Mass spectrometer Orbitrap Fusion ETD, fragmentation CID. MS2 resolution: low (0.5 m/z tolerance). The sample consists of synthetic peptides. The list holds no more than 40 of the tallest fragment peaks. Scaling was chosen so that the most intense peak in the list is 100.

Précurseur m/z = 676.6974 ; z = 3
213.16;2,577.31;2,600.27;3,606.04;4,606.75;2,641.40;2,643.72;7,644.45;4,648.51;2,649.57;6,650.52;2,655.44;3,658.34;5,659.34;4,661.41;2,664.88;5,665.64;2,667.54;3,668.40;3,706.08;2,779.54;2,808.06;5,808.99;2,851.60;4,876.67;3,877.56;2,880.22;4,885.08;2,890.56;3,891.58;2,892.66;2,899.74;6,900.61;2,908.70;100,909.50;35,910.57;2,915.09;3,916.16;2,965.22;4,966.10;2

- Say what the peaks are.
  213.16 (b2) | 649.57 (y11(2+)) | 808.06 (y14(2+)) | 851.60 (y15(2+)) | 880.22 (y16(2+)) | 908.70 (y17(2+)) | 965.22 (y18(2+))

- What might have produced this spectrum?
  1. VIGGSGFLGQHM[Oxidation]VEQLLAR (confidence 0.99)

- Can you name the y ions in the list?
  y11, y14, y15, y16, y17 and y18.

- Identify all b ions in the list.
  b2.

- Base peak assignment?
  What appears at m/z 908.70 is y17(2+), namely the last 17 residues (GGSGFLGQHMVEQLLAR), charge 2+.